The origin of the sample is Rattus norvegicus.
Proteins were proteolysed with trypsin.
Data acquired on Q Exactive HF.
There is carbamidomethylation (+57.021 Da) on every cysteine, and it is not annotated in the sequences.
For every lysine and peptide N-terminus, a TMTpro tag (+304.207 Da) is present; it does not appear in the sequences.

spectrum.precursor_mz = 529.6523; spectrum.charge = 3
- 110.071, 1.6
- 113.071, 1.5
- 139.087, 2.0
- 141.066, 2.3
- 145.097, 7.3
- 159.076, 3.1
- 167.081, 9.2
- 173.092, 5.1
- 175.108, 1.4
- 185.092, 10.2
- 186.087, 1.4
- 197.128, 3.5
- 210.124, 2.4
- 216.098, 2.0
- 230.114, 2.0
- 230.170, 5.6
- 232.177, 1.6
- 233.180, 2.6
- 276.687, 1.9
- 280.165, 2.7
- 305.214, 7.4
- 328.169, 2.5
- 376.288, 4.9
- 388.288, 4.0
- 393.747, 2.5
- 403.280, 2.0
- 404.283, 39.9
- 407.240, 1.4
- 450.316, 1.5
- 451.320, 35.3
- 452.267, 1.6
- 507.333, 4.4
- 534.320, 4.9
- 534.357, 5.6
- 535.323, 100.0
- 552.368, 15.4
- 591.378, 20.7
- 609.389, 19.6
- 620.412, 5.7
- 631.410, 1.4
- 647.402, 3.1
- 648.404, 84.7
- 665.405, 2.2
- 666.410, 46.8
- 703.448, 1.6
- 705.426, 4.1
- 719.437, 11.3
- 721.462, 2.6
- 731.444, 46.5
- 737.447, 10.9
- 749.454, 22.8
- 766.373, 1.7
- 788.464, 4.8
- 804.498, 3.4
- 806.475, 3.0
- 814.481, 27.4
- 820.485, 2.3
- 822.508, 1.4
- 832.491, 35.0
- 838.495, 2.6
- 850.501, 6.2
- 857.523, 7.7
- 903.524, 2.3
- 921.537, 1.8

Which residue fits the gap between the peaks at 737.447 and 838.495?
The gap equals 101.048 and corresponds to threonine (T), which has a residue mass of 101.048.

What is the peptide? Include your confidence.
VMLTTAGGTK (confident)

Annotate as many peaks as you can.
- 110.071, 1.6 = unassigned
- 113.071, 1.5 = unassigned
- 139.087, 2.0 = unassigned
- 141.066, 2.3 = int. GT-H2O
- 145.097, 7.3 = int. TA-CO
- 159.076, 3.1 = int. GT
- 167.081, 9.2 = unassigned
- 173.092, 5.1 = int. TA
- 175.108, 1.4 = unassigned
- 185.092, 10.2 = unassigned
- 186.087, 1.4 = int. AGG
- 197.128, 3.5 = unassigned
- 210.124, 2.4 = unassigned
- 216.098, 2.0 = int. GGT
- 230.114, 2.0 = int. TAG
- 230.170, 5.6 = unassigned
- 232.177, 1.6 = unassigned
- 233.180, 2.6 = unassigned
- 276.687, 1.9 = y2++
- 280.165, 2.7 = unassigned
- 305.214, 7.4 = cleaved tag
- 328.169, 2.5 = unassigned
- 376.288, 4.9 = a1
- 388.288, 4.0 = unassigned
- 393.747, 2.5 = unassigned
- 403.280, 2.0 = unassigned
- 404.283, 39.9 = b1
- 407.240, 1.4 = unassigned
- 450.316, 1.5 = unassigned
- 451.320, 35.3 = y1
- 452.267, 1.6 = unassigned
- 507.333, 4.4 = a2
- 534.320, 4.9 = unassigned
- 534.357, 5.6 = y2-H2O
- 535.323, 100.0 = b2
- 552.368, 15.4 = y2
- 591.378, 20.7 = y3-H2O
- 609.389, 19.6 = y3
- 620.412, 5.7 = a3
- 631.410, 1.4 = unassigned
- 647.402, 3.1 = unassigned
- 648.404, 84.7 = b3
- 665.405, 2.2 = unassigned
- 666.410, 46.8 = y4
- 703.448, 1.6 = unassigned
- 705.426, 4.1 = unassigned
- 719.437, 11.3 = y5-H2O
- 721.462, 2.6 = a4
- 731.444, 46.5 = b4-H2O
- 737.447, 10.9 = y5
- 749.454, 22.8 = b4
- 766.373, 1.7 = unassigned
- 788.464, 4.8 = unassigned
- 804.498, 3.4 = unassigned
- 806.475, 3.0 = unassigned
- 814.481, 27.4 = unassigned
- 820.485, 2.3 = y6-H2O
- 822.508, 1.4 = a5
- 832.491, 35.0 = b5-H2O
- 838.495, 2.6 = y6
- 850.501, 6.2 = b5
- 857.523, 7.7 = unassigned
- 903.524, 2.3 = b6-H2O
- 921.537, 1.8 = b6

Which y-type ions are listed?
y1, y2, y3, y4, y5 and y6.

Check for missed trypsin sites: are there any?
The peptide contains none.

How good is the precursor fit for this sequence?
The calculated m/z comes out at 529.6526, for an error of -0.5 ppm.